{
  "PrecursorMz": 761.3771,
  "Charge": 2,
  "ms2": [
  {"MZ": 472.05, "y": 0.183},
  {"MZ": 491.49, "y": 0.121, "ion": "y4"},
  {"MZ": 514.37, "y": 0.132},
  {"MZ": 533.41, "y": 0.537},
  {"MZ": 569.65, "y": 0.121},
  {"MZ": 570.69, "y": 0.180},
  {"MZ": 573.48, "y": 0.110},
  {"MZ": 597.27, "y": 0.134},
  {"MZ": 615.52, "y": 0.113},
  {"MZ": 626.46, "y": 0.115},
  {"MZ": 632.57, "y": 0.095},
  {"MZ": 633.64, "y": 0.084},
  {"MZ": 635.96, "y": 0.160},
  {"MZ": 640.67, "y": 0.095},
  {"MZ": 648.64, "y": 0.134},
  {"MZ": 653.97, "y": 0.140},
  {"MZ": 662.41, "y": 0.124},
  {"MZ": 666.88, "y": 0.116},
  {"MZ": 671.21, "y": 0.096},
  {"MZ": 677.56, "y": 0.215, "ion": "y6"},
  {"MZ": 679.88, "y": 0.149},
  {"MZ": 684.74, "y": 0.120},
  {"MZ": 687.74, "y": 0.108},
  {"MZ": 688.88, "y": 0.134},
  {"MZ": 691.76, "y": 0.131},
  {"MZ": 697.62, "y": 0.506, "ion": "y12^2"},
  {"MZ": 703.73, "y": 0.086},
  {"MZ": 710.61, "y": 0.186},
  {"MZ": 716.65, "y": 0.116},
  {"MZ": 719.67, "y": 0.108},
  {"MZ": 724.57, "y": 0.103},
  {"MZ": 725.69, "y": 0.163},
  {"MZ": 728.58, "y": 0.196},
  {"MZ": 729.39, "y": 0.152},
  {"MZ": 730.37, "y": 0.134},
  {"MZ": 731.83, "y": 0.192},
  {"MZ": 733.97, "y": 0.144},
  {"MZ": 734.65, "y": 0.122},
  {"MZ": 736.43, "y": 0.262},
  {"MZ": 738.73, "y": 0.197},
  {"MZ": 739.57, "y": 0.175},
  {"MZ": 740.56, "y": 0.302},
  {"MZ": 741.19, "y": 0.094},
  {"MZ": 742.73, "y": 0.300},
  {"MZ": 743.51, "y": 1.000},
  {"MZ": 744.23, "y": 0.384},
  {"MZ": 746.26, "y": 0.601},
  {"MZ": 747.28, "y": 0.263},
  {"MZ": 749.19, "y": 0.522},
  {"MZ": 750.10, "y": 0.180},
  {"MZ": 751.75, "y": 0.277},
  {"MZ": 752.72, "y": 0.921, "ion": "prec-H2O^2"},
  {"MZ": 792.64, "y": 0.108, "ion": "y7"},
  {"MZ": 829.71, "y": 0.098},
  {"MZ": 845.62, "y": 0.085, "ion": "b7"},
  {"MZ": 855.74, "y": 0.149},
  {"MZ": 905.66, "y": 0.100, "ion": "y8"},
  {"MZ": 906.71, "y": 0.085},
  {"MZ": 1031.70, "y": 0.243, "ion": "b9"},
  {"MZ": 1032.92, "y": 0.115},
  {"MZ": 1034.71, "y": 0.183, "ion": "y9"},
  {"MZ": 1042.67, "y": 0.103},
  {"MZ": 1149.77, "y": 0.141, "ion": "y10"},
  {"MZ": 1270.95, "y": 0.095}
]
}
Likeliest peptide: KPFDEIDADKESK
Probability: 0.99
Modified residues: none
Matched intensity: 20%
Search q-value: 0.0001

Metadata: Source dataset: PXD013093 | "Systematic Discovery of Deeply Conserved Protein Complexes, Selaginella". The sample was prepared from Selaginella moellendorffii. Recorded for this sample: run type: fraction series; material: green tissue; extract: native protein extract, size exclusion chromatography; fraction: SEC fraction 26. The protease here was trypsin. MS/MS acquired on Orbitrap Fusion Lumos. Expect fragment mass errors of up to 0.5 m/z.